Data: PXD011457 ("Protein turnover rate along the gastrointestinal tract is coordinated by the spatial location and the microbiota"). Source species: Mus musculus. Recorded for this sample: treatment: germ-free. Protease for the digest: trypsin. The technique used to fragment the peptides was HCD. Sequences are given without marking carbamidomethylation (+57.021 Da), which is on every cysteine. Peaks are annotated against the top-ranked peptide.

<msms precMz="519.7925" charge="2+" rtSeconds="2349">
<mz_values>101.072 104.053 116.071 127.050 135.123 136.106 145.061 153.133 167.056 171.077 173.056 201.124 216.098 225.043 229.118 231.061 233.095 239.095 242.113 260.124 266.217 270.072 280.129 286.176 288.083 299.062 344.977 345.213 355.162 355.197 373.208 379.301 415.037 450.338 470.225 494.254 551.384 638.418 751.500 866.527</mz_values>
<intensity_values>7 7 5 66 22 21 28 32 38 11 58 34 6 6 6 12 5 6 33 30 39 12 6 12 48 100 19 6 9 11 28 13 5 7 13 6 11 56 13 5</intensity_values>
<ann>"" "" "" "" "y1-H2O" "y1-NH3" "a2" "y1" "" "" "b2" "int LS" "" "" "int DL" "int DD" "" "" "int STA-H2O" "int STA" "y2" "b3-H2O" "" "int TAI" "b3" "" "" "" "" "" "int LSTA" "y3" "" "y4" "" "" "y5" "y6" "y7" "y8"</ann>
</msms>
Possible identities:
  GDDLSTAILK(+6) (prob. 0.99)
Mods: a heavy SILAC label on K10
Molecular formula: C38[13C]6H77N11O17
Calculated monoisotopic mass: 1037.5700 Da
Error: +0.4 ppm
Matched intensity: 61%
Cleavages seen: 8 of 9
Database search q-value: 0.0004
From protein: Transitional endoplasmic reticulum ATPase (Vcp, Q01853)
Position in protein: 9-18
Protein's organism: Mus musculus
Precursor neutral mass: 1037.570 Da